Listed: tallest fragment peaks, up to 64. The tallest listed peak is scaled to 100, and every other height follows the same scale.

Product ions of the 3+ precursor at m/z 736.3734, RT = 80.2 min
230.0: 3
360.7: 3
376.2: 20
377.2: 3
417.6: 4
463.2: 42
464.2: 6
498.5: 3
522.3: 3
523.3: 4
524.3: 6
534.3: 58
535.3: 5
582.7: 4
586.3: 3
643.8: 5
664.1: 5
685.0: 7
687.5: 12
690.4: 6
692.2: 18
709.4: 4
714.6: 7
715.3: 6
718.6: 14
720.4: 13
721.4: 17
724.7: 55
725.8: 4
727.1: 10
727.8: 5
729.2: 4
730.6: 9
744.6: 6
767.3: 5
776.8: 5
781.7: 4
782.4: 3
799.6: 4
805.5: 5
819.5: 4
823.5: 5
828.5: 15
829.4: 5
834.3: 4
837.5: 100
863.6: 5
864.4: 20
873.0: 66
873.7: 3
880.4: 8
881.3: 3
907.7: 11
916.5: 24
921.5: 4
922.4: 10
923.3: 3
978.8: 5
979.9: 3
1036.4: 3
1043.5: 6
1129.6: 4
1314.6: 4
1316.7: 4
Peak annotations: 360.7 = y4^2+, 376.2 = y1, 377.2 = y1 M+1, 463.2 = y2, 522.3 = b9^2+, 534.3 = y3, 535.3 = y3 M+1, 582.7 = y8^2+, 586.3 = b10^2+, 643.8 = b11^2+, 687.5 = b12^2+, 720.4 = y4, 730.6 = prec-18^3+, 767.3 = b7, 828.5 = b14-18^2+, 834.3 = y5, 837.5 = b14^2+, 864.4 = b15-17^2+ or b15-18^2+, 873.0 = b15^2+, 880.4 = b8, 881.3 = b8 M+1, 907.7 = b16-18^2+ or b16-17^2+, 916.5 = b16^2+, 921.5 = y6, 1036.4 = y7, 1043.5 = b9
Top hit: HPVTGQFLYQDSNWASK[TMT6plex]
Reliability: very high, 99%
PTMs: a TMT 6/10/11-plex tag on K17
Molecular formula: C98[13C]4H148N25[15N]O29
Monoisotopic mass: 2206.1010 Da
Precursor error: -1.2 ppm
Bonds covered: 10 of 16
Protein: Transferrin receptor protein 1 (TFRC, P02786)
Organism: Homo sapiens
Residues the ladder does not order: H1-F7

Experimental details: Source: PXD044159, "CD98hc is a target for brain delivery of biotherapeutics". This sample is of Homo sapiens origin. The peptides result from digestion with trypsin. Recorded with CID fragmentation (instrument: Orbitrap Fusion). MS2 resolution: low (0.5 m/z tolerance).